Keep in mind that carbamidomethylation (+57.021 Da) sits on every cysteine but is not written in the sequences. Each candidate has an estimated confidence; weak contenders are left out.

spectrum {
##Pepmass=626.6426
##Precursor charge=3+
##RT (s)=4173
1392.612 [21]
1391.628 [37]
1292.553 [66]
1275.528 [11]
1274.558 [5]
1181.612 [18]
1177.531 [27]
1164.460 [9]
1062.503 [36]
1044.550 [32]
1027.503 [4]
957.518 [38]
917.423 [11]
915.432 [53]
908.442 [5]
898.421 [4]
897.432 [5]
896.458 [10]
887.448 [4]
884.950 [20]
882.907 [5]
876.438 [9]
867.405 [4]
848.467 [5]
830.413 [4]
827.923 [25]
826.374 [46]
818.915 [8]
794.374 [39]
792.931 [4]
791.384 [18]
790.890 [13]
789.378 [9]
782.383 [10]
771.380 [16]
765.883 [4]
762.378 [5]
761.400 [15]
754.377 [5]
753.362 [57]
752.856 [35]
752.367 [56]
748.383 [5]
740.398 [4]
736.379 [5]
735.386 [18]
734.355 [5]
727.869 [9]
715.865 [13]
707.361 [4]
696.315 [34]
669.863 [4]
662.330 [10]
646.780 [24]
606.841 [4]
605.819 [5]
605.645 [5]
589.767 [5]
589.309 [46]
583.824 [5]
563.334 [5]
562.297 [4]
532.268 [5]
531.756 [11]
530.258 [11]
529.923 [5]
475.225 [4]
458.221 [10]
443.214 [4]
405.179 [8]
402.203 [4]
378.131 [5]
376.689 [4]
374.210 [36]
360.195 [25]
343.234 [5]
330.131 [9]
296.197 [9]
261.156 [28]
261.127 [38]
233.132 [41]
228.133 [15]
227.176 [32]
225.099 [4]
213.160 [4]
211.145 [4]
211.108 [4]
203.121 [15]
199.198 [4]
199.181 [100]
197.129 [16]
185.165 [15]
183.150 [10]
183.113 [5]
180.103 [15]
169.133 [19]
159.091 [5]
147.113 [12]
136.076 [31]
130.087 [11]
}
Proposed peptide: LIM(+15.99)LVDDFYYGRDGGK [near certain]
Mods: oxidation on M3; Chemical formula: C85H128N20O26S; Monoisotopic mass: 1876.9029 Da; Precursor mass error: +1.6 ppm; Share of listed intensity explained: 63%; Backbone bonds with an ion: 12 of 15; Precursor neutral mass: 1876.906 Da; Order not shown by the fragments: G11-D13
Ion assignments: {"147.113": "y1", "261.156": "y3", "589.309": "y6", "752.367": "y7", "376.689": "y7++", "915.432": "y8", "458.221": "y8++", "1062.503": "y9", "531.756": "y9++", "1177.531": "y10", "1292.553": "y11", "646.780": "y11++", "1391.628": "y12", "696.315": "y12++", "752.856": "y13++", "826.374": "y14++", "882.907": "y15++", "227.176": "b2", "374.210": "b3", "130.087": "y1-NH3", "734.355": "y7-H2O", "897.432": "y8-H2O", "1274.558": "y11-H2O", "1275.528": "y11-NH3", "794.374": "y14-CH4SO++", "199.181": "a2", "185.165": "internal-LV-CO", "213.160": "internal-LV", "233.132": "internal-IM(+15.99)-CO", "261.127": "internal-IM(+15.99)", "330.131": "internal-VDD", "360.195": "internal-M(+15.99)LV", "378.131": "internal-DDF", "443.214": "internal-LVDD", "475.225": "internal-M(+15.99)LVD", "136.076": "Imm-Y", "753.362": "y13++ isotope"}

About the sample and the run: Sample from Homo sapiens. Conditions of this sample: strain: U2OS; treatment: untreated; time: 0 h; extract: His10-SUMO-2 conjugate purification (denaturing). Proteolysis: trypsin. How were the ions fragmented? By HCD.